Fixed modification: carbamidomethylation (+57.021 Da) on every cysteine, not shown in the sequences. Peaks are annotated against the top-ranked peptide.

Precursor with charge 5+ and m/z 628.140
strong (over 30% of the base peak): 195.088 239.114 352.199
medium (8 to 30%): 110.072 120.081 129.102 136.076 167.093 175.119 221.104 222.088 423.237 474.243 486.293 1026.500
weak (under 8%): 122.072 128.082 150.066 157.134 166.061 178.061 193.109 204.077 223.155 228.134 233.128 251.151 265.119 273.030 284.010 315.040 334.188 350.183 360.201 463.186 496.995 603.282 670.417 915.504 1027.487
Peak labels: 110.072 imm H, 136.076 imm Y, 175.119 y1, 221.104 b2-H2O, 223.155 internal HL-CO, 239.114 b2, 251.151 internal HL, 334.188 b3-H2O, 352.199 b3, 360.201 y4, 423.237 b4, 463.186 internal PYSD, 474.243 y5, 603.282 y6, 915.504 y9
Match: THLAPYSDELRQ(deam)RLAARLEALKENGGAR (75%); or THLAPYSDELRQRLAARLEALKENGGAR via the M+1 peak (15%)
The 1 Da shift has two readings: isotope or deamidation.
From protein: Apolipoprotein A-I (APOA1, P02647)

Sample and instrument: Organism of origin: Homo sapiens. The proteins had been digested by trypsin. Fragmentation by HCD.